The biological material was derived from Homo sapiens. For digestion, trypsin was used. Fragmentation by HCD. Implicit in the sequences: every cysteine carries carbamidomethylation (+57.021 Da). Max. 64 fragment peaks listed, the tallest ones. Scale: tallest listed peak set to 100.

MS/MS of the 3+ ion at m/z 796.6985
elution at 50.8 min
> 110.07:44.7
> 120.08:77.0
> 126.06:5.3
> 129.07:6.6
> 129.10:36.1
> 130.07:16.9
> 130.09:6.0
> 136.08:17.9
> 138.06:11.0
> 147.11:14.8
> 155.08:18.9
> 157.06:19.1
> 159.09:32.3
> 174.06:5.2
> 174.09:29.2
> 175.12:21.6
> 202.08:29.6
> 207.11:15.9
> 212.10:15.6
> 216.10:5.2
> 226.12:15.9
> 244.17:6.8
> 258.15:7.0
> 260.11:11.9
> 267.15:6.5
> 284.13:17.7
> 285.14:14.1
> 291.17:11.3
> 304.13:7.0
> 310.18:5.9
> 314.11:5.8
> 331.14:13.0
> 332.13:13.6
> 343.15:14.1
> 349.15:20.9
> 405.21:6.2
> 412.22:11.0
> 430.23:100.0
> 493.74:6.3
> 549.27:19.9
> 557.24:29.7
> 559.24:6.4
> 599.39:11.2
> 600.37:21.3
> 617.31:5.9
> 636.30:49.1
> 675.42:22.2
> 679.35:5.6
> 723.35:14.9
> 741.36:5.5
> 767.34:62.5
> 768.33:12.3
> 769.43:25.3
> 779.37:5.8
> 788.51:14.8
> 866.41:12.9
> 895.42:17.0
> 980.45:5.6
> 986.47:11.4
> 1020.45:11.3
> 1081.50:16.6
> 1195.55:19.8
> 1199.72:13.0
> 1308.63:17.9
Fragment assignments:
y1 147.11
y3 291.17
y4 405.21
y6 549.27
y7 636.30
y8 767.34
y9 866.41
y10 980.45
y11 1081.50
y12 1195.55
y13 1308.63
y14(2+) 723.35
b2 202.08
b3 349.15
y1-18 129.10
y1-17 130.09
b3-18 331.14
b3-17 332.13
a2 174.09
int(NT) 216.10
int(FH) 285.14
Imm-H 110.07
Imm-F 120.08
Imm-W 159.09
Potential peptides:
1. NSFSSSWFHLNTNVMSGSNGSK (almost certain)
Modified residues: none
Formula: C102H150N30O35S
Calculated mass: 2387.0601 Da
Source protein: ADP-ribose pyrophosphatase, mitochondrial (NUDT9, Q9BW91)
Residues whose order the peaks leave open: N1-S2, S4-F8, G17-S18, G20-S21